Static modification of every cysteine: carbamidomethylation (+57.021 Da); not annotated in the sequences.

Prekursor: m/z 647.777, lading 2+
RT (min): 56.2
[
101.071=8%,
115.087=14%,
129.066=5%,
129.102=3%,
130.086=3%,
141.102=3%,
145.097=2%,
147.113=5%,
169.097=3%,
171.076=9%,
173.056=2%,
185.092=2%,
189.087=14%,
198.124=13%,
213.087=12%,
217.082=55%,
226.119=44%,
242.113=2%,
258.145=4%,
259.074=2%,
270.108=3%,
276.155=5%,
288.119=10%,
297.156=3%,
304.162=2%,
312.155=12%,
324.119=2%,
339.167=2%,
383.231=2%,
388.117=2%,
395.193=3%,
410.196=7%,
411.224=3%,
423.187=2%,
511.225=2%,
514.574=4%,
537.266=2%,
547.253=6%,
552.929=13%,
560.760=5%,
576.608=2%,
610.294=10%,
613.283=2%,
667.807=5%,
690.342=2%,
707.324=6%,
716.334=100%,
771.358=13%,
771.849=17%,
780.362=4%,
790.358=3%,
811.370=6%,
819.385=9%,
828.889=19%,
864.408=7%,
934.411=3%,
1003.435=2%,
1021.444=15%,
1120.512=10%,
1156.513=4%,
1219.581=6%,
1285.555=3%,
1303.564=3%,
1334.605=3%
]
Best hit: EM(+15.99)EVELEDER
Estimated confidence: tentative
Close rivals: TEGEEAMAEAEK (speculative)
The fragments do not clearly separate these candidates.
Fragment assignments, assuming the first: 304.162 y2 | 790.358 y6 | 213.087 b2-CH4SO | 259.074 b2-H2O | 388.117 b3-H2O
Probable co-eluting peptide: TDAPQPDVVSDEREEEK, 3+, precursor 648.63. Ions: 147.113 y1 | 217.082 b2 | 276.155 y2 | 288.119 b3 | 690.342 y5 | 819.385 y6 | 934.411 y7 | 1021.444 y8 | 1120.512 y9 | 1219.581 y10 | 1334.605 y11

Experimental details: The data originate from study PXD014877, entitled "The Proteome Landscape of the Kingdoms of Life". A survey of the proteomes of about 100 taxonomically diverse organisms from all kingdoms of life (bacteria, archaea, protists, fungi, plants, animals), measured with one standardized workflow using a microstructured chromatography column. Eukaryotic digests were split into 8 high-pH reversed-phase fractions, while prokaryotes were measured as single runs. The data are used to compare proteome composition across species and to train peptide property prediction. The sample: organism: Gallus gallus; fraction: high-pH fraction 7. Digestion: trypsin. MS2 spectra: HCD, acquired on Q Exactive.